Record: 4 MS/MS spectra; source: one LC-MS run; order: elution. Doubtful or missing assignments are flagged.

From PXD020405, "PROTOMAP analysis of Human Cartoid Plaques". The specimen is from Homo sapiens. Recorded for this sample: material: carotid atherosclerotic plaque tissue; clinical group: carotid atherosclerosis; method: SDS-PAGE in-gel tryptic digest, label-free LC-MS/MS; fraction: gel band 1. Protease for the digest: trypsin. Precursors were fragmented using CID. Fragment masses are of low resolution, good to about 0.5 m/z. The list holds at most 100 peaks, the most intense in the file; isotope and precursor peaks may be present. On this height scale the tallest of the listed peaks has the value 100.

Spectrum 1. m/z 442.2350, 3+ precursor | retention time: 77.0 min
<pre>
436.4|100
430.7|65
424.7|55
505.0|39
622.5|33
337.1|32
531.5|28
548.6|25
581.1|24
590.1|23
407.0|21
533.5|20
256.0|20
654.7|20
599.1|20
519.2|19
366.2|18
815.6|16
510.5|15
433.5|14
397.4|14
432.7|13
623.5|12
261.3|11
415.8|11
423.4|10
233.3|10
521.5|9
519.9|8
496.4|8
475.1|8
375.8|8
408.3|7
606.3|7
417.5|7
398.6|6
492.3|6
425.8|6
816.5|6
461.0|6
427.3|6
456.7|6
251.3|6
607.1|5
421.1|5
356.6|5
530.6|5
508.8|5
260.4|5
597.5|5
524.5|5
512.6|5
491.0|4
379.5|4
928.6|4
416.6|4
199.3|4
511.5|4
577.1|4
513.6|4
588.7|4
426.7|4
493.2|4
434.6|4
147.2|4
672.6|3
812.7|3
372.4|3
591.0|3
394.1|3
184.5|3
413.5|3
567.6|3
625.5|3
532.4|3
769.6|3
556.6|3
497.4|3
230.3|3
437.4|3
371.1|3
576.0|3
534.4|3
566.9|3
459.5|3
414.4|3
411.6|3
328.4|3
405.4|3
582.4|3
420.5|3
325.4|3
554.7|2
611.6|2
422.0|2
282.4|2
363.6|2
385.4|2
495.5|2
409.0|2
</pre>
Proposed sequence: ISM(+57.02)PDVDLHLK
Probability: 20%
Alternatives: (+57.02)-ISMPDVDLHLK - 10%; ISMPD(+57.02)VDLHLK - 5%; something else - 65%
Peaks accounted for for the leading candidate:
m/z 147.2: y1
m/z 256.0: y4^2
m/z 260.4: y2
m/z 397.4: y3
m/z 436.4: p-H2O^3
m/z 510.5: y4
m/z 511.5: y4+i
m/z 533.5: b9^2
m/z 581.1: b10-H2O^2
m/z 590.1: b10^2
m/z 625.5: y5
m/z 815.6: b7
m/z 816.5: b7+i
m/z 928.6: b8

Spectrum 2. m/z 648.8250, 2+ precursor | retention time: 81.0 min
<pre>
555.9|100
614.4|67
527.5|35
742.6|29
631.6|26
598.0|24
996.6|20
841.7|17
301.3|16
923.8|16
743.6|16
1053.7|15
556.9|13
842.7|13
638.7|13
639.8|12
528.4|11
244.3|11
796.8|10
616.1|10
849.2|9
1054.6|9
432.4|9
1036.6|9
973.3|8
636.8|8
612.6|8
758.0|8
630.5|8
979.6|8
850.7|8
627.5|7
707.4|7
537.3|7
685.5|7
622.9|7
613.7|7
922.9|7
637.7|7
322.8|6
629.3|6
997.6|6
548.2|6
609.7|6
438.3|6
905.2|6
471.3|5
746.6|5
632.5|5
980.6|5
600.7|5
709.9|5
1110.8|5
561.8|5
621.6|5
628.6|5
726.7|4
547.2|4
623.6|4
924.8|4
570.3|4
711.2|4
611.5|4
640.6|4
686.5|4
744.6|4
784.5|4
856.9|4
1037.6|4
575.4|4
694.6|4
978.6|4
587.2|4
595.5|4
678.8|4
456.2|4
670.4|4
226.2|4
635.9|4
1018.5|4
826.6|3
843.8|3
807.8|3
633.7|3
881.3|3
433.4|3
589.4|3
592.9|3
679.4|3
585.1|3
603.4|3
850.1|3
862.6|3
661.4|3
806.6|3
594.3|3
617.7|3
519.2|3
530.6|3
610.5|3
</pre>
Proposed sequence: unknown

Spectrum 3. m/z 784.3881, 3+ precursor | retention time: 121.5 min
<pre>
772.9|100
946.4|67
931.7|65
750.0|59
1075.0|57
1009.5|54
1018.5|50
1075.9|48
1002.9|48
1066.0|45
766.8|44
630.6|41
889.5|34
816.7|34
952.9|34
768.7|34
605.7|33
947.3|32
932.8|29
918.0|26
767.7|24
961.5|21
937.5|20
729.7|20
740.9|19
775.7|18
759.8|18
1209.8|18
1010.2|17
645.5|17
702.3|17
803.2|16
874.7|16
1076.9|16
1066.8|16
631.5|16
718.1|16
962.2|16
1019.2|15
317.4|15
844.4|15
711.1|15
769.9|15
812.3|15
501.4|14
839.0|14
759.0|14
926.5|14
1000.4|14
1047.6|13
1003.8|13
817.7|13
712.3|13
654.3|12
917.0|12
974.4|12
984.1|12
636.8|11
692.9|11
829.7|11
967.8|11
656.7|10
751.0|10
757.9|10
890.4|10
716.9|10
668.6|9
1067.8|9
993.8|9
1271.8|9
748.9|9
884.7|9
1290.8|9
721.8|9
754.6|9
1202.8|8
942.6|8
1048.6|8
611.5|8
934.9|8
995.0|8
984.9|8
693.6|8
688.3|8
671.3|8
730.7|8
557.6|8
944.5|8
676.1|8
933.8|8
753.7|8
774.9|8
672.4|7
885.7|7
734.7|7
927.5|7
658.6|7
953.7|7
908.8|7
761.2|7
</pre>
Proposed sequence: unknown

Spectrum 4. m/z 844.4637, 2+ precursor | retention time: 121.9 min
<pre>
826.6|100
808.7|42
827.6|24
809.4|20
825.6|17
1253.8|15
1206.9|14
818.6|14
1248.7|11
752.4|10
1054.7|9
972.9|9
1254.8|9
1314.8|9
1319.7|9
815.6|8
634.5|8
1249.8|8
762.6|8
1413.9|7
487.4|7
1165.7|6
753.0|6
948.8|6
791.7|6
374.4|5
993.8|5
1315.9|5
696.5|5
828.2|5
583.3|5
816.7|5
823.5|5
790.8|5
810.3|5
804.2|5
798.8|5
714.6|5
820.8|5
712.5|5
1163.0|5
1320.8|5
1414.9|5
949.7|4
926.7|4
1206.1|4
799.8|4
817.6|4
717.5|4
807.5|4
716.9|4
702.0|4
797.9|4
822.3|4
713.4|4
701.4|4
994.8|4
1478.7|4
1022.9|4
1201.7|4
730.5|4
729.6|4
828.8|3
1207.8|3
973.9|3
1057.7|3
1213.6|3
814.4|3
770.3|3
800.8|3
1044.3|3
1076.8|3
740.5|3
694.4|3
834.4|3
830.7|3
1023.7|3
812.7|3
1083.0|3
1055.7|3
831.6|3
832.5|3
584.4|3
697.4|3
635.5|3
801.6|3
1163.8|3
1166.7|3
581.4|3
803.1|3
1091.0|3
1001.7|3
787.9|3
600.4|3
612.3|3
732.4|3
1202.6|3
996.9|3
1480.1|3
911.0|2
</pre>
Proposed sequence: LAALAD(+57.02)QWQFLVQK
Probability: 40%
Alternatives: something else - 60%
Peaks accounted for:
m/z 374.4: y3
m/z 487.4: y4
m/z 634.5: y5
m/z 635.5: y5+i
m/z 712.5: a7
m/z 740.5: b7
m/z 752.4: y12^2
m/z 762.6: y6
m/z 926.7: b8
m/z 1054.7: b9
m/z 1055.7: b9+i
m/z 1076.8: y8
m/z 1201.7: b10
m/z 1202.6: b10+i
m/z 1248.7: y9
m/z 1249.8: y9+i
m/z 1314.8: b11
m/z 1315.9: b11+i
m/z 1319.7: y10
m/z 1320.8: y10+i
m/z 1413.9: b12